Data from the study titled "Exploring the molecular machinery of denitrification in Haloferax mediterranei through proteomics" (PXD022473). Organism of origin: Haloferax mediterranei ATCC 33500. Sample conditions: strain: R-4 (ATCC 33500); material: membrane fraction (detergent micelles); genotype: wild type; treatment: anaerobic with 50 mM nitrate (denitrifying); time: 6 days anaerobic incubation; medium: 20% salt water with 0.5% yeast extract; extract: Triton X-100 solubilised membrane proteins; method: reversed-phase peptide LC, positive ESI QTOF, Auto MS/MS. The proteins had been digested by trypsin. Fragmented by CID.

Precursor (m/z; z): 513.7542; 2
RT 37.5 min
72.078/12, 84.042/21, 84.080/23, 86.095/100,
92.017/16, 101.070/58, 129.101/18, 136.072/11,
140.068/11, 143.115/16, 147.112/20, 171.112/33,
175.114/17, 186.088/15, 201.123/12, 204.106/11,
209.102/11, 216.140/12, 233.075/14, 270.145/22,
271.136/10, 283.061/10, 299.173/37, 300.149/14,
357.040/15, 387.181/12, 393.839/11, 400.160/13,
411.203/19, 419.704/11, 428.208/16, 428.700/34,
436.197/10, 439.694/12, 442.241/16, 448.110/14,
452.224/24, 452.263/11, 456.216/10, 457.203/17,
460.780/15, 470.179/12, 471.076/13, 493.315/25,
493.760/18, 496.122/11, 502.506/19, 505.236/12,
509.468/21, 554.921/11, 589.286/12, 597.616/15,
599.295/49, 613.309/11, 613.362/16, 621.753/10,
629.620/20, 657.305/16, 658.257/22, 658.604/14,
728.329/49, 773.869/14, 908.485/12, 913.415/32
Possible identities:
#1 LGQEFGGYR [confident, 99%]
Chemical formula: C46H67N13O14; Error: +0.8 ppm; Matched intensity: 39%; From protein: Fumarate hydratase class II (fumC, M0IS94); Precursor neutral mass: 1025.494 Da; Stretches of unproven order: G6-R9
Fragment matches: 86.095 (Imm-L/I) | 101.070 (Imm-Q) | 171.112 (b2) | 299.173 (b3) | 300.149 (y5²⁺) | 428.208 (b4) | 428.700 (y7²⁺) | 452.224 (y4) | 457.203 (y8²⁺) | 505.236 (precursor-NH3²⁺) | 599.295 (y5) | 728.329 (y6) | 913.415 (y8)